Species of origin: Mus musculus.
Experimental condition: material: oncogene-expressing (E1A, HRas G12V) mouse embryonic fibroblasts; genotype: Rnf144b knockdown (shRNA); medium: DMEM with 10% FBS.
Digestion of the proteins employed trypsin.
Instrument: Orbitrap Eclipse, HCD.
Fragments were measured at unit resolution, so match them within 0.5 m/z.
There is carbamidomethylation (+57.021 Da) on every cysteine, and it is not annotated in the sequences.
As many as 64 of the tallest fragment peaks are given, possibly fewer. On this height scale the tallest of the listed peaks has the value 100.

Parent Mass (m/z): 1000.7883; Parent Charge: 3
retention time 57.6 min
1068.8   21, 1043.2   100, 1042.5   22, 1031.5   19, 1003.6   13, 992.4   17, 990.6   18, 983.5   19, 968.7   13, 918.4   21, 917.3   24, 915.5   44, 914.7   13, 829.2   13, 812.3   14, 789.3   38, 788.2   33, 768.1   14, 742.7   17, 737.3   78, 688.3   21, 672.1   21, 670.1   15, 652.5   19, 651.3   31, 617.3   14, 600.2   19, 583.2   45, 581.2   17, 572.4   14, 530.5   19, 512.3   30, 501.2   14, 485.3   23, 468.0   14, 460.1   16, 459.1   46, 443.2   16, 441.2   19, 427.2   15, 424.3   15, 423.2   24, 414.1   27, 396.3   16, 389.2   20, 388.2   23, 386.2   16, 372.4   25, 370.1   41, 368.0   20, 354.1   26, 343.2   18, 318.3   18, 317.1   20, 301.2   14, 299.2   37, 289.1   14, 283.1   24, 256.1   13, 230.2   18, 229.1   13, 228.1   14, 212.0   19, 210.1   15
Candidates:
1. ASSAAAASAAASSPAGGGGEAQELLEHCGVCR (confidence 0.90)
Formula: C119H194N40O47S2 | Mass error: -1.0 ppm | Explained intensity: 21% | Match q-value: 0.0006 | Protein: Transcription intermediary factor 1-beta (Trim28, Q62318) | Position in protein: 39-70 | Taxon: Mus musculus | Precursor neutral mass: 2999.343 Da | Specificity: one end was not made by the enzyme | Order not shown by the fragments: A1-A5, A7-S8, A10-E23, L24-E26, C28-R32
Peaks accounted for: b4+ or y2-H2O+ = 317.1, b5-H2O+ = 370.1, b5+ = 388.2, b6+ = 459.1, b6+ 13C = 460.1, y9++ = 572.4, b8+ = 617.3, y5+ = 651.3, b9+ = 688.3, y6+ = 788.2, y7+ or b12+ = 917.3, y20++ or b25++ = 1042.5